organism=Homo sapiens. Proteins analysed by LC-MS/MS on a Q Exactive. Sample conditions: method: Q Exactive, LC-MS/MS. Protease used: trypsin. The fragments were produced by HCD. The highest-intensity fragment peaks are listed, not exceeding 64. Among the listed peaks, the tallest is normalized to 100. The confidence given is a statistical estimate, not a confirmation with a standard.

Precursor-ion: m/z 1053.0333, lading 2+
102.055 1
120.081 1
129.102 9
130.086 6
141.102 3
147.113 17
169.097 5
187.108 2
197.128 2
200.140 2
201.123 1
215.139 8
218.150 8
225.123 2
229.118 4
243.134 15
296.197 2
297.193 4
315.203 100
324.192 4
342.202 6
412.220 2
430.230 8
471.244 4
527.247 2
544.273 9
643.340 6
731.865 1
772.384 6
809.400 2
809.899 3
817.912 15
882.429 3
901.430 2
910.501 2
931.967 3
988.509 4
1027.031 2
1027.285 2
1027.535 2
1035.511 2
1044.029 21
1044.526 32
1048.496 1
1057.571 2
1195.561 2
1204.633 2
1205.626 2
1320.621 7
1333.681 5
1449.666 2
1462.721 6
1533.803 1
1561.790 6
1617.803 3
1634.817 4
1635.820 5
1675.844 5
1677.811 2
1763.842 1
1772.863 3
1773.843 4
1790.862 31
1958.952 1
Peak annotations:
147.113,y1
218.150,y2
315.203,y3
430.230,y4
544.273,y5
643.340,y6
772.384,y7
901.430,y8
1048.496,y9
1195.561,y10
1634.817,y14
817.912,y14^2
882.429,y15^2
931.967,y16^2
988.509,y17^2
243.134,b2
342.202,b3
471.244,b4
910.501,b8
1057.571,b9
1204.633,b10
1333.681,b11
1462.721,b12
731.865,b12^2
1561.790,b13
1675.844,b14
1790.862,b15
1958.952,b17
129.102,y1-H2O
130.086,y1-NH3
200.140,y2-H2O
201.123,y2-NH3
297.193,y3-H2O
412.220,y4-H2O
527.247,y5-NH3
1617.803,y14-NH3
809.400,y14-NH3^2
225.123,b2-H2O
324.192,b3-H2O
1772.863,b15-H2O
1773.843,b15-NH3
102.055,a1
215.139,a2
1533.803,a13
1044.029,p-H2O^2
1044.526,p-NH3^2
141.102,int. PA-CO
169.097,int. PA
187.108,int. VS
197.128,int. PV
229.118,int. VE
120.081,imm. F
809.899,y14-NH3^2 13C
1205.626,b10 13C
1635.820,y14 13C
Leading candidate: ELVEPVSRFFEEVNDPAK (high, 99%)
Molecular formula: C95H145N23O31 | Theoretical neutral mass: 2104.0477 Da | Precursor error: +2.1 ppm | Share of listed intensity explained: 95% | Backbone bonds with an ion: 14 of 17 | From protein: Very long-chain specific acyl-CoA dehydrogenase, mitochondrial (ACADVL, P49748) | Position in protein: 104-121 | Taxon: Homo sapiens | Neutral mass: 2104.052 Da | Order not fixed by the main ion series: P5-R8